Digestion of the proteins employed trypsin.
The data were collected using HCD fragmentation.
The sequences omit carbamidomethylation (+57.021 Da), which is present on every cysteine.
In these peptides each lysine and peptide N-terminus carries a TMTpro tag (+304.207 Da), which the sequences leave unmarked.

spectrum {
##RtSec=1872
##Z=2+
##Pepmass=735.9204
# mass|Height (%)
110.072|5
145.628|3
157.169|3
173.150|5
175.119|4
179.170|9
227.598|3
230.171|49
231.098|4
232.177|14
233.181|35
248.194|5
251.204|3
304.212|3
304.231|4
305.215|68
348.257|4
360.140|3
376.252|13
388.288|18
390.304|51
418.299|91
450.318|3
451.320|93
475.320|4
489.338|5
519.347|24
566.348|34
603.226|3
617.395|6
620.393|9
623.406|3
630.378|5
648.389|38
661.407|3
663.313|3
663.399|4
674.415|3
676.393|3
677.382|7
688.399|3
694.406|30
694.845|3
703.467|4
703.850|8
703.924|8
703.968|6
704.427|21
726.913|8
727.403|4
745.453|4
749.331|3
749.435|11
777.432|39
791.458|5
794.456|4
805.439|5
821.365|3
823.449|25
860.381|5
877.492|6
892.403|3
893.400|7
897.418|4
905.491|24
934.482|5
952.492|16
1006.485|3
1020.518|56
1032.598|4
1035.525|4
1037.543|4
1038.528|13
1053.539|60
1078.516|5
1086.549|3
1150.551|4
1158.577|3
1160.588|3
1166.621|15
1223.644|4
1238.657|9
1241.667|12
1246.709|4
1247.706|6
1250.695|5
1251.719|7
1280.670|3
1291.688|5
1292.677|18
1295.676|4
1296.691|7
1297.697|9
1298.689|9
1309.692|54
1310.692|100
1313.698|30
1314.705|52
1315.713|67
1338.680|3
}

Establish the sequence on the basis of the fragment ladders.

Precursor (2+) at m/z 735.9204: neutral mass 1469.826 Da.

The y series is read from the C-terminus and starts from water plus a proton (19.018):
y1 451.320: +432.302 = K(+304.21)
y2 566.348: +115.028 = D
y3 694.406: +128.058 = Q
y4 823.449: +129.043 = E
y5 952.492: +129.043 = E
y6 1053.539: +101.047 = T
Final y -> MH+: 417.29 = L/I with the terminal +304.21

Series: b; read from: N-terminus; start: a proton (1.007):
b1 418.299: +417.292 = L/I with the terminal +304.21
b2 519.347: +101.048 = T
b3 648.389: +129.042 = E
b4 777.432: +129.043 = E
b5 905.491: +128.059 = Q
b6 1020.518: +115.027 = D
Between the last b ion and the whole peptide (MH+ - H2O): 432.30 = K(+304.21)

The sequence assigned to this spectrum is ITEEQDK, and its computed mass is 1469.822 Da. The ladders do not distinguish L from I.

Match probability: 99%
Peak annotations:
ion	m/z
y1	451.320
b1	418.299
cleaved tag	305.215
y6	1053.539
b6	1020.518
a1	390.304
b4	777.432
b3	648.389
y2	566.348
y3	694.406
y4	823.449
b2	519.347
b5	905.491
y5	952.492
a4	749.435
a3	620.393
prec-H2O++	726.913
y3-NH3	677.382
a5	877.492
y4-H2O	805.439
b3-H2O	630.378
y5-H2O	934.482
prec-NH3++	727.403
int. TE	231.098
y6-H2O	1035.525
y3-H2O	676.393
int. TEE	360.140